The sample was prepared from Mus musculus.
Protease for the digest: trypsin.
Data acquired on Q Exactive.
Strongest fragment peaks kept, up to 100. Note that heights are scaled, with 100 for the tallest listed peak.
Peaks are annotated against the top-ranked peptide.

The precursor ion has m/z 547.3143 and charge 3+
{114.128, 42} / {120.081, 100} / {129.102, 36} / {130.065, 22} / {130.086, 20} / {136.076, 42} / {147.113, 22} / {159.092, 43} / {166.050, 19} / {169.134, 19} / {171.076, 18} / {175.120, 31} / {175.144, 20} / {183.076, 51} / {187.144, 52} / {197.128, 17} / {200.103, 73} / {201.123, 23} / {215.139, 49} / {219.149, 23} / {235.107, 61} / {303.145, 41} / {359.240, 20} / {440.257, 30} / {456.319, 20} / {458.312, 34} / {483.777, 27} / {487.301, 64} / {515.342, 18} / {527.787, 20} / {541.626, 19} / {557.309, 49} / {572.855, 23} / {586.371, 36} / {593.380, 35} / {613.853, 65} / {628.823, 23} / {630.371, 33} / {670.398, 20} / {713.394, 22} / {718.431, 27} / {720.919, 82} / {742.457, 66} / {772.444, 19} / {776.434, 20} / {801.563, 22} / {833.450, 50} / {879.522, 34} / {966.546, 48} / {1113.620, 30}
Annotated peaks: immonium F at 120.081; y13++ at 720.919; b2 at 200.103; y7 at 742.457; y11++ at 613.853; internal-FS at 235.107; internal-TL-CO at 187.144; b2-NH3 at 183.076; internal-TL at 215.139; y10++ at 557.309; y9 at 966.546; y4 at 458.312; y8 at 879.522; y1 at 175.120; y8++ at 440.257; y10 at 1113.620; y9++ at 483.777; y3 at 359.240; y12++ at 670.398; y14-NH3++ at 776.434; internal-TL-H2O at 197.128
Sequences that fit: {"AQTLLFSHNAVVALR": 0.99}
PTMs: none | Chemical formula: C74H122N22O20 | Calculated mass: 1638.9206 Da | Precursor error: +0.3 ppm | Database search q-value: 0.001 | Protein match: ATP-sensitive inward rectifier potassium channel 12 (Kcnj12, P52187) | Position in protein: 191-205 | Protein's organism: Mus musculus | Order not fixed by the main ion series: A1-Q2, N9-V11, A13-L14